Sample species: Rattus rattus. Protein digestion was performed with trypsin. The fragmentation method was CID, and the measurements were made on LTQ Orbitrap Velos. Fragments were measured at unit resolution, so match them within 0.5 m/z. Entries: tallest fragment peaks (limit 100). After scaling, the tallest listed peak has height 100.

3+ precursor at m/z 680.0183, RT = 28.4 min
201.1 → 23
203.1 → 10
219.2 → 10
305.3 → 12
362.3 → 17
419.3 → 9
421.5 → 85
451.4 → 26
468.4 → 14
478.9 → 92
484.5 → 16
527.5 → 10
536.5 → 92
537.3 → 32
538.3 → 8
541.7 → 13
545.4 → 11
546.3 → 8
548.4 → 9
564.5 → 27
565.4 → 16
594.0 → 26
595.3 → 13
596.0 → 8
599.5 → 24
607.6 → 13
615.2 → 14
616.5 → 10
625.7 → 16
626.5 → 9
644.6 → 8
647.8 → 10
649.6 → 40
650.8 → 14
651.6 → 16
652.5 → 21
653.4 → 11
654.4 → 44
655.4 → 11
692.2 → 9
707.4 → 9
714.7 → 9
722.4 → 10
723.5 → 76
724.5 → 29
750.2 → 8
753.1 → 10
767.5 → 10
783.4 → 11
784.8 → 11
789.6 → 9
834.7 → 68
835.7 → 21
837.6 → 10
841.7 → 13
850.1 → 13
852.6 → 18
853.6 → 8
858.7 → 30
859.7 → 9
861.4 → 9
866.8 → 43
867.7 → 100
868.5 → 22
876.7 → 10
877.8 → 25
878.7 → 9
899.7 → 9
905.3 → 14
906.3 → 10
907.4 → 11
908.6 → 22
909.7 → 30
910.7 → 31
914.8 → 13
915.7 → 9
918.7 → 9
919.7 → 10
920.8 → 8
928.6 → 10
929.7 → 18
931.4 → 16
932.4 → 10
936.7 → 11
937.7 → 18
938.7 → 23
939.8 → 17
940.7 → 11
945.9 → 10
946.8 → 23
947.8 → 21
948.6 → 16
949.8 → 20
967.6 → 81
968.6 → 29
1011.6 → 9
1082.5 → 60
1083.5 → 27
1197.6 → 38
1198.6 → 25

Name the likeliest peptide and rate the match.
  (itraq8)-RFDEDDDK(itraq8)SFR (prob. 99%)

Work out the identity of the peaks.
b3++ 362.3, y4++ 421.5, y5++ 478.9, b5++ 484.5, y6++ 536.5, y7++ 594.0, b7++ 599.5, b3 723.5, b3 13C 724.5, y10++ 789.6, y4 841.7, b4 852.6, b4 13C 853.6, b9++ 858.7, b5 967.6, b5 13C 968.6, b6 1082.5, b6 13C 1083.5, b7 1197.6, b7 13C 1198.6

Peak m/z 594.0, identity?
m/z 594.0 is due to y7++, that is, the last 7 residues (DDDKSFR), charge 2+.

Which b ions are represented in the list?
b3, b4, b5, b6, b7 and b9.

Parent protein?
PTPRF interacting protein alpha 1 (Ppfia1, A0A0G2K3L9, Rattus norvegicus), residues 1189 to 1199; number of other genes with the same peptide: 1.

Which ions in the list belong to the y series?
y4, y5, y6, y7 and y10.